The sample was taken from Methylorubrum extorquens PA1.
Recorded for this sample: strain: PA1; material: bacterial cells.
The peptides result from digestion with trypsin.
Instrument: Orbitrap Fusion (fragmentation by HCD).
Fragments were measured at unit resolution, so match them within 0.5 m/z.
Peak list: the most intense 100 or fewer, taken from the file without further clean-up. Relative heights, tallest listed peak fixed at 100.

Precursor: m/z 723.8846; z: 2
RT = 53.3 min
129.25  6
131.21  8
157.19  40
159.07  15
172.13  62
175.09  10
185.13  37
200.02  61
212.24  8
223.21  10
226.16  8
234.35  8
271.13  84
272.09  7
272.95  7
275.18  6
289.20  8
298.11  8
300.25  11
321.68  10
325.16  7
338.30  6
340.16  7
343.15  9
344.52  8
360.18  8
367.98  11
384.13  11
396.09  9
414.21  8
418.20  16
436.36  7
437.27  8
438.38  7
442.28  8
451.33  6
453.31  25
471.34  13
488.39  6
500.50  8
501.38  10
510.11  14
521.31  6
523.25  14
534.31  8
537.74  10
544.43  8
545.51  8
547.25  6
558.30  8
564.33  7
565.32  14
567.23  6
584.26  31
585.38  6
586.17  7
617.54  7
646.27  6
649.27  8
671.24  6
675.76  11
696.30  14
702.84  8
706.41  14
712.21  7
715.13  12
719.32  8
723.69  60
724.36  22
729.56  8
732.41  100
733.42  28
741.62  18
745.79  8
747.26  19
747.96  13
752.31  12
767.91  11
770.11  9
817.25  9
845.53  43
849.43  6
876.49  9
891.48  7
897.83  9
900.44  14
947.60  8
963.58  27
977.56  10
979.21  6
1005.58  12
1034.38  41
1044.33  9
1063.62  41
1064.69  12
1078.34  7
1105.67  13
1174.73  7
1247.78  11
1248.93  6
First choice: (cam)-AAALSMIPTSTGAAK (80%)
Peak identities: 172.13 (a2); 200.02 (b2); 271.13 (b3); 289.20 (y3); 384.13 (b4); 453.31 (b5-H2O); 471.34 (b5); 534.31 (y6); 584.26 (b6-H2O); 585.38 (b6-H2O 13C); 715.13 (parent-H2O(2+)); 732.41 (y8); 733.42 (y8 13C); 845.53 (y9); 1063.62 (y11); 1064.69 (y11 13C); 1247.78 (y13); 1248.93 (y13 13C)